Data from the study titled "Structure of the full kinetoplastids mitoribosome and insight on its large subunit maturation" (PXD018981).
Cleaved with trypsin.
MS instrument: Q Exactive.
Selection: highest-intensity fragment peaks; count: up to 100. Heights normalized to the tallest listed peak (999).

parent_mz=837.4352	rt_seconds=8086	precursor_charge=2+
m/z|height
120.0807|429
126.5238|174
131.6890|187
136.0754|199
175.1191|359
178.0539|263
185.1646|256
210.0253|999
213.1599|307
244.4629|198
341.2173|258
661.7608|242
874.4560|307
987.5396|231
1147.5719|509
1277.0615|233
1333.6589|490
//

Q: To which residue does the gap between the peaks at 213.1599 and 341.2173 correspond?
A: Observed 128.0574, residue mass 128.0586, matched to glutamine (Q).

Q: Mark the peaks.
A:
- y1, 175.1191
- y7, 874.4560
- y8, 987.5396
- y9, 1147.5719
- y10, 1333.6589
- b2, 213.1599
- b3, 341.2173
- a2, 185.1646

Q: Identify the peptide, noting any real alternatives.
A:
1. VLQWC(cam)LLNMNNLR: 99%

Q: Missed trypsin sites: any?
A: Missed sites: 0.

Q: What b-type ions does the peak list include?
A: b2 and b3.

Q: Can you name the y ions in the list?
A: y1, y7, y8, y9 and y10.